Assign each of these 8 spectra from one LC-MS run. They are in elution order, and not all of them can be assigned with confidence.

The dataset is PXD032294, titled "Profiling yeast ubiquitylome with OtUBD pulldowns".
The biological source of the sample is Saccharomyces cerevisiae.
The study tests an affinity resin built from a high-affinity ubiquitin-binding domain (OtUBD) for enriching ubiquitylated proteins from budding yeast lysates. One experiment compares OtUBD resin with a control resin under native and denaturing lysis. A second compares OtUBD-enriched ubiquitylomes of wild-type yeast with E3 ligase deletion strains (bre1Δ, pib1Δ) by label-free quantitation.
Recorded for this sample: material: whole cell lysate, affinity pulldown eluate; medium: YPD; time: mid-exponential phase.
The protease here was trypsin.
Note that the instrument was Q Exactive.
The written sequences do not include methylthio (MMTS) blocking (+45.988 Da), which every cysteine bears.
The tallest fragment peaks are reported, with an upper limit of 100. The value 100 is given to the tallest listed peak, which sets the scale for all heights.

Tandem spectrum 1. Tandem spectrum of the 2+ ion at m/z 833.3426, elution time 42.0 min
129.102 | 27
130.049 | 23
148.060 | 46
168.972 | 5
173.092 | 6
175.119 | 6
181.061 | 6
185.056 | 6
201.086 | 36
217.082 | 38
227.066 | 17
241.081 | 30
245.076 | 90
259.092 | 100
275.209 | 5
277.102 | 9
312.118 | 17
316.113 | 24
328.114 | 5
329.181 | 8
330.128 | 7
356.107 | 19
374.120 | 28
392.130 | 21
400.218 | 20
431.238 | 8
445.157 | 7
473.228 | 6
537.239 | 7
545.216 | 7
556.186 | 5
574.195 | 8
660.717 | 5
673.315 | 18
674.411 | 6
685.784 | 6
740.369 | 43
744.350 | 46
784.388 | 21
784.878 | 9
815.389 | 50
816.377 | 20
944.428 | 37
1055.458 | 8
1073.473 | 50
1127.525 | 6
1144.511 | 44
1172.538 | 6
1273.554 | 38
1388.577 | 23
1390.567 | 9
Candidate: no confident match
Observed mass: 1664.671 Da

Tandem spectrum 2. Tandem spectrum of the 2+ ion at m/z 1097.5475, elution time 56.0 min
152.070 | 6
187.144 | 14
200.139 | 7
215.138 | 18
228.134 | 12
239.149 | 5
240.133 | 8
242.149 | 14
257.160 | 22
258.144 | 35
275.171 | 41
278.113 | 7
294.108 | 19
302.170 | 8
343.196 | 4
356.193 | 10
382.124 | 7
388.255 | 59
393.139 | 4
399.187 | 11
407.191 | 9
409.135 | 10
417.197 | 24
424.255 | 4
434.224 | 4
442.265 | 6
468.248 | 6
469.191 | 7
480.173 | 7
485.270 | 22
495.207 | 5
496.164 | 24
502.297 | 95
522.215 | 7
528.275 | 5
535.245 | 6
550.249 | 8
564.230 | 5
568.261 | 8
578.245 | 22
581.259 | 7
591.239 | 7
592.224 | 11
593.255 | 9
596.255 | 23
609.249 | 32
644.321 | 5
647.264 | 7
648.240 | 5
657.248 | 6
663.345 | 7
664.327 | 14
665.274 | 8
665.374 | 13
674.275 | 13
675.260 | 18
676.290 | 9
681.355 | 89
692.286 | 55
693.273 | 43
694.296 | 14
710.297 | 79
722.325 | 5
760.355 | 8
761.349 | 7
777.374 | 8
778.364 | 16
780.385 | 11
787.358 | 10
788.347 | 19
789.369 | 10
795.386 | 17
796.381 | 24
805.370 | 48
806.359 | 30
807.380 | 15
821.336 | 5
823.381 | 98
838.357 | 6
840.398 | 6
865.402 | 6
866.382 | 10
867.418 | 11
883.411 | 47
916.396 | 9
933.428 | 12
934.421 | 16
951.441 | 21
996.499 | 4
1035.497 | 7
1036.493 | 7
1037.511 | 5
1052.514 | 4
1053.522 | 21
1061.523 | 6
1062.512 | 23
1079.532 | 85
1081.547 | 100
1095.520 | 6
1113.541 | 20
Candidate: not identified
Observed mass: 2193.080 Da

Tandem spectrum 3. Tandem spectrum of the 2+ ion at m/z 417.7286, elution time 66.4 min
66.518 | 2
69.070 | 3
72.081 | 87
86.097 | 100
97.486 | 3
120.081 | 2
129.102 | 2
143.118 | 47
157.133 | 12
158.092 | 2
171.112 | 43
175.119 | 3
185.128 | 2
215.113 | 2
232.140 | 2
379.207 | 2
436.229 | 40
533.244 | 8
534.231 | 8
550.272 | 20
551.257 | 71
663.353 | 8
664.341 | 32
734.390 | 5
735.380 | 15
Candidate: no peptide assigned
Observed mass: 833.443 Da

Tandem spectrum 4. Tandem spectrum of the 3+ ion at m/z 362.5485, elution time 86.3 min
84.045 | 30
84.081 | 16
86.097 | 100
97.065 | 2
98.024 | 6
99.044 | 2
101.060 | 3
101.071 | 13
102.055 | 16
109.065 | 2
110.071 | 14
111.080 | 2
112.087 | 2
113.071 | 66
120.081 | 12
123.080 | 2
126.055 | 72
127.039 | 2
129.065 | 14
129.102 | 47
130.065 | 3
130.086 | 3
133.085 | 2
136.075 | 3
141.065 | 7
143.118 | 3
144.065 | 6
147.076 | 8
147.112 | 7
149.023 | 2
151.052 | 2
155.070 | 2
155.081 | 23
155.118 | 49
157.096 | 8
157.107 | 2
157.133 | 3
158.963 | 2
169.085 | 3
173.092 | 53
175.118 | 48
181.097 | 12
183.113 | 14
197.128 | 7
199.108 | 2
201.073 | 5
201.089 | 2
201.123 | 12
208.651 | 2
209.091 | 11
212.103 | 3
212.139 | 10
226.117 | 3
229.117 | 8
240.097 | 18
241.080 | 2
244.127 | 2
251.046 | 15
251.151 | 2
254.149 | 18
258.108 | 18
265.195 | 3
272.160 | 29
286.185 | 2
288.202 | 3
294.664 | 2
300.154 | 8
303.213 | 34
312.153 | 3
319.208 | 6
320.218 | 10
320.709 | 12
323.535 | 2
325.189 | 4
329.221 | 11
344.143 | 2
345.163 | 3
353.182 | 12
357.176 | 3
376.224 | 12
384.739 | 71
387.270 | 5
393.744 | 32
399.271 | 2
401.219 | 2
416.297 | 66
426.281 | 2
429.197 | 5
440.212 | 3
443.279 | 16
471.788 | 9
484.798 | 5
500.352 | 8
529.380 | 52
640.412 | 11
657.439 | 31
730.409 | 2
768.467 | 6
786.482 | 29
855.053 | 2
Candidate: unknown
Observed mass: 1084.624 Da

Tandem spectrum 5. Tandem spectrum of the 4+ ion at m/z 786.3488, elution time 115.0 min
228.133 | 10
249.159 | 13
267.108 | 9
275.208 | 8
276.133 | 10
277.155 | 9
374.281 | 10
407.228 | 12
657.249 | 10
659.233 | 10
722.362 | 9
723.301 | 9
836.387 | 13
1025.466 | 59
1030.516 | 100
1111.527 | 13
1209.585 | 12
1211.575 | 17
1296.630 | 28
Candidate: NSGDDTSMLFQDDESDQKVPWEEDVKK
Certainty: low
Observed mass: 3141.366 Da
Fragment matches: 275.208 [y2], 374.281 [y3], 657.249 [int(PWEED)], 659.233 [b7-H2O], 1030.516 [y8], 1111.527 [y18^2+]

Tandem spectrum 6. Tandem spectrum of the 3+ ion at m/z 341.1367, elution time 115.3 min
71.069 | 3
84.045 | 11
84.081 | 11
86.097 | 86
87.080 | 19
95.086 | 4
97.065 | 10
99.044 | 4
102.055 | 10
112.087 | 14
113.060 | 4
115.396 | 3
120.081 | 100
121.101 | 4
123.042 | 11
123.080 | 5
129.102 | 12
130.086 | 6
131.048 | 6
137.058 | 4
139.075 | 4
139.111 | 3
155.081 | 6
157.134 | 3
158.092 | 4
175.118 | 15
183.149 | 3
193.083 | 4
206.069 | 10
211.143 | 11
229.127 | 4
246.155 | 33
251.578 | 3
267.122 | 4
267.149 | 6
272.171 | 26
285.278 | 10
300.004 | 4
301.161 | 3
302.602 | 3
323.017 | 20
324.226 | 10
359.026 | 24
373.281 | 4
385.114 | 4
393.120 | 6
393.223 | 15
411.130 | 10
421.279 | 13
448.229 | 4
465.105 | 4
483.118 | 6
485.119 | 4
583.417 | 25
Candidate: none found
Observed mass: 1020.388 Da

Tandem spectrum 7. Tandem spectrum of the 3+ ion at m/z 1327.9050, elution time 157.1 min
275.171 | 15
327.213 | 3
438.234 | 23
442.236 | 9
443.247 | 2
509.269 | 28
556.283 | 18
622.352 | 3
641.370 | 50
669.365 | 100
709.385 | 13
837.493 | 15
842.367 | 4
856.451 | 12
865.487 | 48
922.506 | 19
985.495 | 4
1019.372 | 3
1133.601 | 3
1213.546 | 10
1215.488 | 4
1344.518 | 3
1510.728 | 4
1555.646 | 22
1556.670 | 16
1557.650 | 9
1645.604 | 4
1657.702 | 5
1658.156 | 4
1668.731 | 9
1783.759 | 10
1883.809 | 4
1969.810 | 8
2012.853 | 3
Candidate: unidentified
Observed mass: 3980.693 Da

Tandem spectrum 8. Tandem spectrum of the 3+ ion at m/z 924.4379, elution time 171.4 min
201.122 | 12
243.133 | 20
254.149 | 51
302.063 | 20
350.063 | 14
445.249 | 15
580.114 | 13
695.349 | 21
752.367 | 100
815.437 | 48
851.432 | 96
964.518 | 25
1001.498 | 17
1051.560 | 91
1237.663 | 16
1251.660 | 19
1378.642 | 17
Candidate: unassigned
Observed mass: 2770.292 Da